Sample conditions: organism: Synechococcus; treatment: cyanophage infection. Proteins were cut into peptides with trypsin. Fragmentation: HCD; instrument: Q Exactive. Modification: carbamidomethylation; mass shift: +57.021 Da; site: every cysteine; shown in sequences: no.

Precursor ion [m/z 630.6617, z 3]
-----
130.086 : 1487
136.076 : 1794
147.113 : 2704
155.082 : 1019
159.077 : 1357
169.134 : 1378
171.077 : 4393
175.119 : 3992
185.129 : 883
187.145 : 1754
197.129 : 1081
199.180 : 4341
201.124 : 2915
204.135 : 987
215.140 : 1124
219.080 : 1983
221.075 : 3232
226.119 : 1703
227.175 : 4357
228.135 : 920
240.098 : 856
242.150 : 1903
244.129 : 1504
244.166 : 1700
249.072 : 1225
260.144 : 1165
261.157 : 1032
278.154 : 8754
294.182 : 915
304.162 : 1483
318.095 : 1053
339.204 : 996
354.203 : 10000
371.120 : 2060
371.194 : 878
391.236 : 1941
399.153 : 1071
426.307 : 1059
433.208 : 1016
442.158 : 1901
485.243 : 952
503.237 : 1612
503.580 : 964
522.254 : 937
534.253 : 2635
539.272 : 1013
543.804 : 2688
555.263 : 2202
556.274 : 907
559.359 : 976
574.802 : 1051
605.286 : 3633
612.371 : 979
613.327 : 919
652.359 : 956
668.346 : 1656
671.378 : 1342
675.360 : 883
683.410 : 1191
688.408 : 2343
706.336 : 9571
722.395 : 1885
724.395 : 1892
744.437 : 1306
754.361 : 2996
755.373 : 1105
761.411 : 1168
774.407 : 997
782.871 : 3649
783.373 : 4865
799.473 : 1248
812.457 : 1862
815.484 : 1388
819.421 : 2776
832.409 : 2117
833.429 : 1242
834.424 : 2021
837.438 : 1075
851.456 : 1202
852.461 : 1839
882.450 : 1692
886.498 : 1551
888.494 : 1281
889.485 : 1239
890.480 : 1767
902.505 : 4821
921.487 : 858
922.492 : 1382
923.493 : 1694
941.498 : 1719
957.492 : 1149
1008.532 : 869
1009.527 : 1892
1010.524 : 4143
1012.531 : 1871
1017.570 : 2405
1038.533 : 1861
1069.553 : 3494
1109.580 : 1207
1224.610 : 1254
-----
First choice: ILVGPGEN[+0.9840]AGVVDLGEGHR
Reliability: fairly confident, 95%
Other candidates: none found
Modifications: deamidation on N8 | Formula: C81H132N24O28 | Monoisotopic mass: 1888.9643 Da | Explained intensity: 21% | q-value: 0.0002
Labelled peaks:
175.119  y1
199.180  a2
227.175  b2
228.135  int AGV
371.194  int GVVD
399.153  int PGEN[+0.9840]
433.208  y8-NH3(2+)
522.254  y16(3+)
555.263  y5
668.346  y6
754.361  y15(2+)
782.871  y16(2+)
783.373  y7
832.409  y17(2+)
882.450  y8
1008.532  b11
1038.533  y10
1109.580  y11
1224.610  y12